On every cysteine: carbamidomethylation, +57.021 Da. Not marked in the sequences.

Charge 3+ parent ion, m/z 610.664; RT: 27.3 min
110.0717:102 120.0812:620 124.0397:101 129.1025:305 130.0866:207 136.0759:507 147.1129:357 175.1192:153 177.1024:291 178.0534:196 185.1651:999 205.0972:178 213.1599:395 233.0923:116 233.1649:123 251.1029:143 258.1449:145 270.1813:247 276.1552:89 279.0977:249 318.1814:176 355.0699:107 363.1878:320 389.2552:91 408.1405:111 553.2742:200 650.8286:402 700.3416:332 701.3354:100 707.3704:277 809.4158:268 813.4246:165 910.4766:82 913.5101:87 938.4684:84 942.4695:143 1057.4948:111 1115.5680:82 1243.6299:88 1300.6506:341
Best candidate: VLGFIGGASDRPSPISEK - confident, 99%
Modified residues: none
Calculated monoisotopic mass: 1828.9683 Da
Explained intensity: 65%
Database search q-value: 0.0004
Observed mass: 1828.970 Da
Order not shown by the fragments: V1-L2, G7-A8, S9-D10, R11-I15
Identified fragments: 120.0812 (Imm-F); 129.1025 (y(1)-H2O); 130.0866 (y(1)-NH3); 147.1129 (y(1)); 177.1024 (internal GF-CO); 185.1651 (a(2)); 205.0972 (internal GF); 213.1599 (b(2)); 258.1449 (y(2)-H2O); 270.1813 (b(3)); 276.1552 (y(2)); 318.1814 (internal LGF); 363.1878 (y(3)); 650.8286 (y(13)(2+)); 707.3704 (y(14)(2+)); 809.4158 (y(16)(2+)); 913.5101 (y(8)); 1115.5680 (y(10)); 1243.6299 (y(12)); 1300.6506 (y(13))
Likely co-fragmented peptide: YDELFSQYR (2+), giving 175.1192 (y(1)); 279.0977 (b(2)); 408.1405 (b(3)); 553.2742 (y(4)); 700.3416 (y(5)); 813.4246 (y(6)); 942.4695 (y(7)); 1057.4948 (y(8))

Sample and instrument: Sample: Methylomonas sp. Sample details: strain: DH-1; material: cells; medium: nitrate mineral salts medium with 20% methane. Protease for the digest: trypsin. Mass spectrometer Q Exactive Plus, fragmentation HCD.